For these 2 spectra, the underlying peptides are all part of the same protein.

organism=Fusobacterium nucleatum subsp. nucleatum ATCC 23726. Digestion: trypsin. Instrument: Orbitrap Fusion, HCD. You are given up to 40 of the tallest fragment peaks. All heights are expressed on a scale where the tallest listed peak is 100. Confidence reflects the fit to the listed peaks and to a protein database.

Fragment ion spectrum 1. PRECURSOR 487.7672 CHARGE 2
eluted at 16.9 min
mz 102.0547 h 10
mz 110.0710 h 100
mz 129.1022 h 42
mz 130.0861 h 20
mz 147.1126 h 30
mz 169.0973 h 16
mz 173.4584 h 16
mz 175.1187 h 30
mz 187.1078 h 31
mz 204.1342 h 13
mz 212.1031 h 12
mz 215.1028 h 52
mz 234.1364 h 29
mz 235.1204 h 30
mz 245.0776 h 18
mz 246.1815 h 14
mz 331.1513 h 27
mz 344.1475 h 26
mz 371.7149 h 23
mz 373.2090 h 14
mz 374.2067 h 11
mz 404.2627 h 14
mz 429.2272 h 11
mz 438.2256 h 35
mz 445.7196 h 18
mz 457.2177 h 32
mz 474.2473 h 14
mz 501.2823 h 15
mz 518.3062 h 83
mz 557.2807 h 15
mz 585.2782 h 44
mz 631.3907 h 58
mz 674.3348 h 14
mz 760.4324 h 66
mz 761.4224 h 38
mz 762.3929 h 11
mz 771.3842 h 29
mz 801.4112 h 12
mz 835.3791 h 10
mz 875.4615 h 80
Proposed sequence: VDEINTKR
Confidence: 0.99
Explained peaks: 102.0547 is imm(E), 175.1187 is y1, 187.1078 is a2, 215.1028 is b2, 245.0776 is int(DE), 344.1475 is b3, 371.7149 is y6-H2O 2+, 404.2627 is y3, 429.2272 is y7-H2O 2+, 501.2823 is y4-NH3, 518.3062 is y4, 631.3907 is y5, 760.4324 is y6, 875.4615 is y7

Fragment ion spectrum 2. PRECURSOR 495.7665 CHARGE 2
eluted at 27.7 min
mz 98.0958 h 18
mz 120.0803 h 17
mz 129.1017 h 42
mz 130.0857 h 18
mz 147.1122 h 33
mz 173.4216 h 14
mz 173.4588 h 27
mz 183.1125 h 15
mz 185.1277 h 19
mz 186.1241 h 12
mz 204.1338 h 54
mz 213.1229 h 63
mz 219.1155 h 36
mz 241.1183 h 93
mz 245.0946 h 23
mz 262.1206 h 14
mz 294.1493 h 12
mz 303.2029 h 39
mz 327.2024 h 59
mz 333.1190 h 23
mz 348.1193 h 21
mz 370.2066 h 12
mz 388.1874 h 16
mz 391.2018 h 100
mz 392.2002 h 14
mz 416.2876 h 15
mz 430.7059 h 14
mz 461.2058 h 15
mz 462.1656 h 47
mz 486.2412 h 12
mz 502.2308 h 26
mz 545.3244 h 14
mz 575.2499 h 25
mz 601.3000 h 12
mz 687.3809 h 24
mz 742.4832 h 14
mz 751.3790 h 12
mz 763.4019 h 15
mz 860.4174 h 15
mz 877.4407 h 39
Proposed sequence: INW(diox)EIVGK
Confidence: 0.90
Explained peaks: 129.1017 is y1-H2O, 130.0857 is y1-NH3, 147.1122 is y1, 186.1241 is y2-H2O, 204.1338 is y2, 303.2029 is y3, 416.2876 is y4, 430.7059 is y7-NH3 2+, 461.2058 is int(W(diox)EI), 462.1656 is int(NW(diox)E), 545.3244 is y5, 575.2499 is b4, 763.4019 is y6, 860.4174 is y7-NH3, 877.4407 is y7

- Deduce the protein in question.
  YARHG domain-containing protein (HMPREF0397_1238, D5RDF3).

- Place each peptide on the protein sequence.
  INWEIVGK (224-231), VDEINTKR (386-393).

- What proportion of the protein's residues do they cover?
  covered=16; length=395 residues; coverage=4%